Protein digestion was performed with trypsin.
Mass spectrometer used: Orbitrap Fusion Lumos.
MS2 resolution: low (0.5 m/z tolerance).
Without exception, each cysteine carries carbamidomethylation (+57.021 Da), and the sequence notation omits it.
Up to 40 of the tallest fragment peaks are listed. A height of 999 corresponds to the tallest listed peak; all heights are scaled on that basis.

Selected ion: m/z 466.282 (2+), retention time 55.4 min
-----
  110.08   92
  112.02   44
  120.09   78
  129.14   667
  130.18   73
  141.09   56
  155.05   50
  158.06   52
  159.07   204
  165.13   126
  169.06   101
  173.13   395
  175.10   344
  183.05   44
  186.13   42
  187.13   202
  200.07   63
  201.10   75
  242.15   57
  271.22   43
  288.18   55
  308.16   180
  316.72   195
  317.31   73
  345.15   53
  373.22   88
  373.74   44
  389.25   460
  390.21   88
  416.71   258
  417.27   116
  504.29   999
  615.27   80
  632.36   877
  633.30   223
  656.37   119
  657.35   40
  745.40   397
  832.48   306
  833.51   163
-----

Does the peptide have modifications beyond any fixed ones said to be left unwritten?
No modification to report.

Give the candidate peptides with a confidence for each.
VSLKDTIR
Confidence: high

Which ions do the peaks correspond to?
158.06 [y_1-NH3], 159.07 [a_2], 169.06 [b_2-H2O], 175.10 [y_1], 187.13 [b_2], 271.22 [y_2-NH3], 288.18 [y_2], 316.72 [y_5++], 373.22 [y_6++], 389.25 [y_3], 390.21 [y_3 iso1], 416.71 [y_7++], 504.29 [y_4], 615.27 [y_5-NH3], 632.36 [y_5], 633.30 [y_5 iso1], 745.40 [y_6], 832.48 [y_7], 833.51 [y_7 iso1]

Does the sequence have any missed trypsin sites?
1, located after K4.